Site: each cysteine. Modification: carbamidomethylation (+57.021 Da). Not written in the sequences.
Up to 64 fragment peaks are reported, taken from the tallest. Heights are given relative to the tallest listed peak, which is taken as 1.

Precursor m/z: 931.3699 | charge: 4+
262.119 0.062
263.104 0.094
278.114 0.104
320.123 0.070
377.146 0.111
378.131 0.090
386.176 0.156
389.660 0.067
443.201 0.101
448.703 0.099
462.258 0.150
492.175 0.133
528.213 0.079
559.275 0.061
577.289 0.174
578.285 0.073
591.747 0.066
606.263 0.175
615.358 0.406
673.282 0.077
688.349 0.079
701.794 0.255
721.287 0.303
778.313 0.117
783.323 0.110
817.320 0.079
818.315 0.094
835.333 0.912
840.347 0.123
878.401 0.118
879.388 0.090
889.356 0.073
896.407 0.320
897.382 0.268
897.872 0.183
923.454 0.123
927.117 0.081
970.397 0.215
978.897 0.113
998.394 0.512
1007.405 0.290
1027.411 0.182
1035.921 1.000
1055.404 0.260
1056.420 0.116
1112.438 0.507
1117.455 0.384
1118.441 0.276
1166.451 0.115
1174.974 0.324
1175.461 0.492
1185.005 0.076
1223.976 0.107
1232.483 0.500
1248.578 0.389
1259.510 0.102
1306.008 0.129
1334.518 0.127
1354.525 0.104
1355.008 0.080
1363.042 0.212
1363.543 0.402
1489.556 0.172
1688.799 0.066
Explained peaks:
462.258 y3
577.289 y4
896.407 y7
448.703 y7^2
591.747 y10^2
673.282 y11^2
701.794 y12^2
783.323 y13^2
840.347 y14^2
897.382 y15^2
978.897 y16^2
1007.405 y17^2
1035.921 y18^2
1117.455 y19^2
1174.974 y20^2
1232.483 y21^2
1306.008 y22^2
1334.518 y23^2
1363.042 y24^2
386.176 b4
443.201 b5
606.263 b6
721.287 b7
778.313 b8
389.660 b8^2
835.333 b9
998.394 b10
1055.404 b11
528.213 b11^2
1112.438 b12
1259.510 b13
1489.556 b15
559.275 y4-H2O
878.401 y7-H2O
879.388 y7-NH3
970.397 y16-NH3^2
1027.411 y18-NH3^2
1166.451 y20-NH3^2
1223.976 y21-NH3^2
1354.525 y24-NH3^2
817.320 b9-H2O
818.315 b9-NH3
927.117 precursor-NH3^4
262.119 internal GGF
263.104 internal FD
278.114 internal YN
320.123 internal GFD
377.146 internal GGFD
378.131 internal FDD
1363.543 y24^2 13C
ID: RGGDGYDGGYGGFDDYGGYNNYGYGNDGFDDRMR
Confidence: secure, 99%
Formula: C159H208N46O58S | Theoretical neutral mass: 3721.4461 Da | Mass error: +1.2 ppm | Explained intensity: 80% | Cleavages seen: 24 of 33 | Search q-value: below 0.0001 | Taxon: Homo sapiens | Observed mass: 3721.450 Da

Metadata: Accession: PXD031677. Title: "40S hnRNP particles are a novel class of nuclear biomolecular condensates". Derived from Homo sapiens. Digestion of the proteins employed trypsin.